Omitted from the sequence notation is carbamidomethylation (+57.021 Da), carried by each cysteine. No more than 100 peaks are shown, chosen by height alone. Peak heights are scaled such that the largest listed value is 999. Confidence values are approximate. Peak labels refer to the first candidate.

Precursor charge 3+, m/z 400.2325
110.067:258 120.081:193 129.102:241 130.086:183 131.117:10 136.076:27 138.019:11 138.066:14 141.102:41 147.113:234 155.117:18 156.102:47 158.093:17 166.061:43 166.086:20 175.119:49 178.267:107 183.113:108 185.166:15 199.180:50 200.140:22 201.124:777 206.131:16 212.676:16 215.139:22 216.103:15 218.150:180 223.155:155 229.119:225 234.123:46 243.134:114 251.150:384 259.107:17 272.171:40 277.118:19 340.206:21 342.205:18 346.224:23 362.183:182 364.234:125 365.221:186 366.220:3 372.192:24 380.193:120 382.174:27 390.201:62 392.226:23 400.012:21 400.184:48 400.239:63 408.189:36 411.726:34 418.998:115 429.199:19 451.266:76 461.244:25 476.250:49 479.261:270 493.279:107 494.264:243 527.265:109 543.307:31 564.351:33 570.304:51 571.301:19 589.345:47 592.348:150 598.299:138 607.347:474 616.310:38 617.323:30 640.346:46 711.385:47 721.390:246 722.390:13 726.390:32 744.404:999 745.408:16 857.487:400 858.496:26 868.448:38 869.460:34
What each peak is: 147.113 = y1 | 218.150 = y2 | 365.221 = y3 | 183.113 = y3^2+ | 494.264 = y4 | 607.347 = y5 | 744.404 = y6 | 857.487 = y7 | 543.307 = y9^2+ | 229.119 = b2 | 342.205 = b3 | 592.348 = b5 | 129.102 = y1-H2O | 130.086 = y1-NH3 | 200.140 = y2-H2O | 476.250 = y4-H2O | 589.345 = y5-H2O | 726.390 = y6-H2O | 201.124 = a2 | 564.351 = a5 | 215.139 = int LE-CO | 223.155 = int LH-CO | 243.134 = int LE | 251.150 = int LH | 259.107 = int EF-H2O | 277.118 = int EF | 362.183 = int HLE-H2O | 364.234 = int ILH | 372.192 = int LEF-H2O | 380.193 = int HLE | 390.201 = int LEF | 461.244 = int LEFA | 479.261 = int DILH | 493.279 = int LHLE | 527.265 = int HLEF | 120.081 = imm(F) | 745.408 = y6 isotope | 858.496 = y7 isotope
Proposed sequence: IDILHLEFAK
Confidence: 65%
Alternative assignments: IDLLHLEFAK (prob. 35%)
These differ only by I and L, which have the same mass.

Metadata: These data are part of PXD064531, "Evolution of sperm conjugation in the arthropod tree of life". The sample: organism: Cuerna striata; material: spermatostyles (pooled from several males); extract: SDS-PAGE gel slice, in-gel tryptic digest; fraction: gel slice 2. The peptides result from digestion with trypsin. Acquisition instrument: Orbitrap Fusion Lumos.